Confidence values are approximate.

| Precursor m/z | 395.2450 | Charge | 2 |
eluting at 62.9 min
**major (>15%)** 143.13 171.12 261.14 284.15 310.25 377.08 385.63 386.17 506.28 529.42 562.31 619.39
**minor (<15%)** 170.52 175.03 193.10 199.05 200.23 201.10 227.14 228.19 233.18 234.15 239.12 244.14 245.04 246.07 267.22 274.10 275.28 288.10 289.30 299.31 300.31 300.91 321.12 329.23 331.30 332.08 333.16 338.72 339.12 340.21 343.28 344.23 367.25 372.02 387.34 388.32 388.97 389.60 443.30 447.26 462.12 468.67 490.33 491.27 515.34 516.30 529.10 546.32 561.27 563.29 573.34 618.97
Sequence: GLLYVPK
Match probability: 0.95
Runners-up: none found
Modifications: none; Elemental formula: C39H64N8O9; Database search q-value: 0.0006; From protein: Histidine kinase/HSP90-like ATPase domain-containing protein (AB1Y20_004188, A0AB34J7F5); Residues: 300-306; Order taken from the database: G1-L2, P6-K7
Labelled peaks: 143.13 is a2+, 171.12 is b2+, 227.14 is y2-NH3+, 244.14 is y2+, 284.15 is b3+, 310.25 is y5++, 343.28 is y3+, 386.17 is prec-H2O++, 447.26 is b4+, 506.28 is y4+, 546.32 is b5+, 619.39 is y5+

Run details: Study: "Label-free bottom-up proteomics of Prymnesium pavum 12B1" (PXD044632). The sample originates from Prymnesium parvum. The sample: strain: 12B1; material: lyophilized cell pellet; extract: tryptic peptides (urea/SDS lysate). Cleavage enzyme: trypsin. The instrument was Orbitrap Fusion, and the fragmentation method was CID. Fragments were measured at unit resolution, so match them within 0.5 m/z.